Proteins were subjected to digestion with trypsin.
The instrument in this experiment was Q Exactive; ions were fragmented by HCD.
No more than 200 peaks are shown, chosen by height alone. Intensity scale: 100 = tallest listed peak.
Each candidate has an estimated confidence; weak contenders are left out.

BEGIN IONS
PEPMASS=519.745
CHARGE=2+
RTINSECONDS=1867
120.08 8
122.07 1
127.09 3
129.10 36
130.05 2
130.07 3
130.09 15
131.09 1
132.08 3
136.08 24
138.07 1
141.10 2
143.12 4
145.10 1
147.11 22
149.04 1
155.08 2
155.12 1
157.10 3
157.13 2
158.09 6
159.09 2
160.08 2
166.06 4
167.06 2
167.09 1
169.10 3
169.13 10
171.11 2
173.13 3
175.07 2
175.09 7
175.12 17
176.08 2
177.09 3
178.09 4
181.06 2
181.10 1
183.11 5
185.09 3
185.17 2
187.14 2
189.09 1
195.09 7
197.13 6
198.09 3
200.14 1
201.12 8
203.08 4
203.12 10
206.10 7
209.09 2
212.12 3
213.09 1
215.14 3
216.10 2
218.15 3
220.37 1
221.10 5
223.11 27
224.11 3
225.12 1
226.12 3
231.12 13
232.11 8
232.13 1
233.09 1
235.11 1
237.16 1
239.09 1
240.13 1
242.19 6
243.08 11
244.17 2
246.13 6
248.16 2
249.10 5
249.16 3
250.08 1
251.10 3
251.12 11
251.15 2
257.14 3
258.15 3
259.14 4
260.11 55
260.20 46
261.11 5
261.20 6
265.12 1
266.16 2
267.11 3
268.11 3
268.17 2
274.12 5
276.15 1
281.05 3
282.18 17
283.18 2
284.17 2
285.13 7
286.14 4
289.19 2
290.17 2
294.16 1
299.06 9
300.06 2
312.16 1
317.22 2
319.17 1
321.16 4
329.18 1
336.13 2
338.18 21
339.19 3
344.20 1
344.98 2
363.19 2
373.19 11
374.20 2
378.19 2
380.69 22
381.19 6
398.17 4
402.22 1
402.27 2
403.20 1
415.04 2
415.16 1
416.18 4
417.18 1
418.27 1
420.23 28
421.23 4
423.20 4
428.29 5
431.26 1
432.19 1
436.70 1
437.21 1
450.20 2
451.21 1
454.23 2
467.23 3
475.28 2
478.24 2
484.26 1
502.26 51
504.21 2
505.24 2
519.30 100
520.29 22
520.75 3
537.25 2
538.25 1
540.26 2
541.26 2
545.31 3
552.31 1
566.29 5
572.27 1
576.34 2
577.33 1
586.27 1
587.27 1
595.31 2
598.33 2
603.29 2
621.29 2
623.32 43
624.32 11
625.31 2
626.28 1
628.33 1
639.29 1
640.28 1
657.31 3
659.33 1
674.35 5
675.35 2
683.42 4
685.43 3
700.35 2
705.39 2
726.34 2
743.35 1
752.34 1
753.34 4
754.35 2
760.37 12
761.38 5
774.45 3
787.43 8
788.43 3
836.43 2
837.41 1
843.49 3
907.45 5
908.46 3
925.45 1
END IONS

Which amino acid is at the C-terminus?
R, arginine.

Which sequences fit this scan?
1) MFHGVEYR (almost certain, 99%)

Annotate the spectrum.
m/z 623.32: y5
m/z 136.08: Y immonium
m/z 380.69: y6(2+)
m/z 338.18: y2
m/z 175.12: y1
m/z 760.37: y6
m/z 251.12: a2
m/z 624.32: y5 iso1
m/z 120.08: F immonium
m/z 381.19: y6(2+) iso1
m/z 158.09: y1-17
m/z 907.45: y7
m/z 761.38: y6 iso1
m/z 566.29: y4
m/z 423.20: internal-HGVE
m/z 286.14: internal-GVE
m/z 398.17: b3-18
m/z 416.18: b3
m/z 321.16: y2-17
m/z 467.23: y3
m/z 908.46: y7 iso1
m/z 339.19: y2 iso1
m/z 454.23: y7(2+)
m/z 450.20: y3-17
m/z 743.35: y6-17
m/z 294.16: internal-HGV
m/z 417.18: b3 iso1
m/z 572.27: b5

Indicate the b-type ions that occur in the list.
b3 and b5.

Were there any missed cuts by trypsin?
Zero.